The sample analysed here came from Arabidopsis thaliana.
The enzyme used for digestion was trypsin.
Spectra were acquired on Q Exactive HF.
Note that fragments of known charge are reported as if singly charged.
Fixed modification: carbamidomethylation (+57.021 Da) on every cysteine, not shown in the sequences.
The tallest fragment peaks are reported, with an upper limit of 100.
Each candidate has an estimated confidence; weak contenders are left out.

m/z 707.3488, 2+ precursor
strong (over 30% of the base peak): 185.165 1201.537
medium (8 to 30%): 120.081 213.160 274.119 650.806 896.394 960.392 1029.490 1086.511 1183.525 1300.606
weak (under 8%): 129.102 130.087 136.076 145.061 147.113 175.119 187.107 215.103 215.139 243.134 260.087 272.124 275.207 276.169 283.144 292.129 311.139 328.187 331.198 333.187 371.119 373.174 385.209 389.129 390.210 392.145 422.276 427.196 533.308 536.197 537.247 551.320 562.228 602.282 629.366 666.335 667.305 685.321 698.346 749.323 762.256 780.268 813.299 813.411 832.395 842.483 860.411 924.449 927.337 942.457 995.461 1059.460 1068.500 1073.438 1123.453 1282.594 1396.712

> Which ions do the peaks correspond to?
F immonium at 120.081; y1-H2O at 129.102; y1-NH3 at 130.087; int(GS) at 145.061; y1 at 147.113; a2 at 185.165; int(VD-CO) at 187.107; b2 at 213.160; int(VD) at 215.103; int(DGS) at 260.087; int(VDG) at 272.124; y2 at 275.207; int(FK) at 276.169; b3 at 328.187; b4 at 385.209; int(DGSE) at 389.129; int(EFD) at 392.145; y3 at 422.276; y4-H2O at 533.308; y4 at 551.320; y11++ at 650.806; p-H2O++ at 698.346; y6 at 813.411; y7-H2O at 924.449; y7 at 942.457; y8 at 1029.490; y9-H2O at 1068.500; y9 at 1086.511; y10-H2O at 1183.525; y10 at 1201.537; y11-H2O at 1282.594; y11 at 1300.606

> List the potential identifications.
IVDGSEFDEFKK [0.99]

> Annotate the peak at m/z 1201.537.
The peak at m/z 1201.537 is assigned to y10, which represents the last 10 residues (DGSEFDEFKK), charge 1+.

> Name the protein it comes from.
Methylcrotonoyl-CoA carboxylase beta chain, mitochondrial (MCCB, Q9LDD8), residues 362 to 373; number of other genes with the same peptide: 1.

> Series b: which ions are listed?
b2, b3 and b4.